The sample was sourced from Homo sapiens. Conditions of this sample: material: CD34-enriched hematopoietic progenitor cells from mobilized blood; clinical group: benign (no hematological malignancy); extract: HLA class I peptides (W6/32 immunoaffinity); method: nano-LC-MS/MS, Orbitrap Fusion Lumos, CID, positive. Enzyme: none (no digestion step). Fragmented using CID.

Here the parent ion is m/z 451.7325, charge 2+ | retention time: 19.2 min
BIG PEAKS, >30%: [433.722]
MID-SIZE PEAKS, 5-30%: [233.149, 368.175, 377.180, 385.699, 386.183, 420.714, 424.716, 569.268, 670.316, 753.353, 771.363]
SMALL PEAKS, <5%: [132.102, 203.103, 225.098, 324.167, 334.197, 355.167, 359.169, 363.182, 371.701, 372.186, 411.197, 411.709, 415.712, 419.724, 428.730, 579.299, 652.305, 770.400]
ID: SHVSGTTTL
Match confidence: 0.99
Mods: none | Precursor error: -0.1 ppm | Share of listed intensity explained: 43% | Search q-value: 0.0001 | Source protein: Ubiquitin carboxyl-terminal hydrolase 22 (USP22, Q9UPT9) | Neutral mass: 901.450 Da | Order taken from the database: S1-H2, G5-T6
Peak annotations:
* 132.10 = y1
* 203.10 = int(TT)
* 225.10 = b2
* 233.15 = y2
* 324.17 = b3
* 334.20 = y3
* 377.18 = b8-H2O(2+)
* 386.18 = b8(2+)
* 411.20 = b4
* 569.27 = b6
* 579.30 = y6
* 652.31 = b7-H2O
* 670.32 = b7
* 753.35 = b8-H2O
* 771.36 = b8